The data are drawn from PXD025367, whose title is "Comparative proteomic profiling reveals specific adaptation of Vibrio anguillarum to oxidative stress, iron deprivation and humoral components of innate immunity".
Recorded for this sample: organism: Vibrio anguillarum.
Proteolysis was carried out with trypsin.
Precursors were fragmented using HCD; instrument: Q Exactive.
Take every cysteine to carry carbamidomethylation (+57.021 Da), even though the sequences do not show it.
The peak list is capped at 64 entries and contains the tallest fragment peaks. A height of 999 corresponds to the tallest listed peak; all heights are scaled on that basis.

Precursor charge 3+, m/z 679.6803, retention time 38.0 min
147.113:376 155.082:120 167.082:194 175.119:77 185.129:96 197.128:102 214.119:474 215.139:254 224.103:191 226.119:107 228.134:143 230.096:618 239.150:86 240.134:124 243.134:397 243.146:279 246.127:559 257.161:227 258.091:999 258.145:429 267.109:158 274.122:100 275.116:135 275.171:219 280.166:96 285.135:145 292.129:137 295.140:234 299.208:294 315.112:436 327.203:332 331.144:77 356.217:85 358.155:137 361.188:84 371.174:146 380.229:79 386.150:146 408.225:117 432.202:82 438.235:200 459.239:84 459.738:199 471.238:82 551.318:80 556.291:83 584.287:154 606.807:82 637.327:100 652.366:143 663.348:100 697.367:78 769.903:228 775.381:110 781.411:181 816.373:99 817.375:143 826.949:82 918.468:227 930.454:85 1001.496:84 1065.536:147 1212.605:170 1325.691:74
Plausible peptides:
- AGPCIGGVIFFHETLYQK 0.99
Modifications: only the fixed ones; Monoisotopic mass: 2036.0190 Da; Explained intensity: 45%; Bonds covered: 13 of 17; Residues whose order the peaks leave open: A1-P3, G6-V8
Peak identities:
mz,ion
147.11,y1+
214.12,int(GGV)
226.12,b3+
228.13,int(IGG)
257.16,y2-H2O+
258.15,y2-NH3+
275.17,y2+
315.11,int(GPC)
327.20,int(IGGV)
331.14,int(CIG)
358.16,a4+
371.17,int(PCI)
386.15,b4+
408.23,int(IFF)
432.20,int(FFH)
438.24,y3+
459.74,y7++
551.32,y4+
584.29,int(PCIGGV)
606.81,y9++
652.37,y5+
663.35,y10++
769.90,y13++
781.41,y6+
918.47,y7+
1065.54,y8+
1212.61,y9+
1325.69,y10+